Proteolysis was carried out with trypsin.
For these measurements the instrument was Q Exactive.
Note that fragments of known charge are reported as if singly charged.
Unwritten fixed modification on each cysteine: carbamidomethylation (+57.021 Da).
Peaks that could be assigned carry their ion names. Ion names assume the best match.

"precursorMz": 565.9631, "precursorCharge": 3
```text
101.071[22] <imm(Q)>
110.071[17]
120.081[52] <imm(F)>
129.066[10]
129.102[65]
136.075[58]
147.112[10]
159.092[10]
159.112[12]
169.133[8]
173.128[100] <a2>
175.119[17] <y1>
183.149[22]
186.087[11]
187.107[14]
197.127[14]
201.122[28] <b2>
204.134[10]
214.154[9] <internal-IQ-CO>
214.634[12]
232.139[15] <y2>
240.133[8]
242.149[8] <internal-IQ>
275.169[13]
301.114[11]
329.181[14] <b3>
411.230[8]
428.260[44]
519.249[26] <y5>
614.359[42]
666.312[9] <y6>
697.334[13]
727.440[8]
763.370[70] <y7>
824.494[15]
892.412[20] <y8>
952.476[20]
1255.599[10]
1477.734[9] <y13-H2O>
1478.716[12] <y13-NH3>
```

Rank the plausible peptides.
{"SIQISFKEPFGTEGR": 0.99}

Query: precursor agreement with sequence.
The calculated m/z equals 565.9615; accordingly, the error equals +2.8 ppm.

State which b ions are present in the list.
b2 and b3.

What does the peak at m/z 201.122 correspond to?
The ion b2 accounts for m/z 201.122: the first 2 residues (SI), charge 1+.